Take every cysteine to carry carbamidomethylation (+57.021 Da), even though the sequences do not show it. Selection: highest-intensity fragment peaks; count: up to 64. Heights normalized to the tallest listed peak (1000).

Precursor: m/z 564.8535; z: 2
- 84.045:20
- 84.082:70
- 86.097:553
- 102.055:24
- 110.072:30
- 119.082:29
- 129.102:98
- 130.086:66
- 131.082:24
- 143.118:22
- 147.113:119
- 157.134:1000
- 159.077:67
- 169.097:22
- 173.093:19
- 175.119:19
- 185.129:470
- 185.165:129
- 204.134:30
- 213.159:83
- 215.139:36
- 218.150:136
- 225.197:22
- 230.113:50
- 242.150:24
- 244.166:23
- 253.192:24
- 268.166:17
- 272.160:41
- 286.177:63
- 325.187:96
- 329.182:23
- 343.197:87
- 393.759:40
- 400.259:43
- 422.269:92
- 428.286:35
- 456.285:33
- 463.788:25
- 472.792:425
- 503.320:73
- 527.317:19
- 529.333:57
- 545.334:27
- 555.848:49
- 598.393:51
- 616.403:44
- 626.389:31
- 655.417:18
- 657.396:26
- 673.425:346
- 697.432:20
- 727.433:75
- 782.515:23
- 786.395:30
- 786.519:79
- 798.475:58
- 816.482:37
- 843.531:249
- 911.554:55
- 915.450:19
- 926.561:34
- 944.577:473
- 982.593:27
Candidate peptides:
1. LAKETAAILAK 99%
Theoretical neutral mass: 1127.6914 Da | Bonds covered: 7 of 10 | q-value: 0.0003 | Source protein: histidine kinase (MXAN_0230, Q1DFR1) | Species: Myxococcus xanthus | Order taken from the database: L1-A2, E4-T5
Marked peaks:
- 147.113: y1
- 218.150: y2
- 816.482: y8
- 944.577: y9
- 472.792: y9^2
- 185.129: b2
- 272.160: b5^2
- 343.197: b7^2
- 798.475: b8
- 911.554: b9
- 456.285: b9^2
- 982.593: b10
- 129.102: y1-H2O
- 130.086: y1-NH3
- 926.561: y9-H2O
- 463.788: y9-H2O^2
- 157.134: a2
- 555.848: p-H2O^2
- 173.093: internal TA
- 329.182: internal AKE
- 84.045: imm. E-H2O
- 84.082: imm. K-NH3
- 86.097: imm. L/I
- 102.055: imm. E

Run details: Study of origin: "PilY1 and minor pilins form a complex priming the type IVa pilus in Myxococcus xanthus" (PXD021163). Source organism: Myxococcus xanthus DK 1622. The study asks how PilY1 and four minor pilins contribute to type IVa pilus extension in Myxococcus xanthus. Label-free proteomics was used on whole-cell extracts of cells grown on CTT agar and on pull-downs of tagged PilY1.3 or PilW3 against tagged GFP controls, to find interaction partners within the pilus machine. Conditions of this sample: strain: DK1622 derivative. Digestion protease: trypsin. Source instrument: Q Exactive.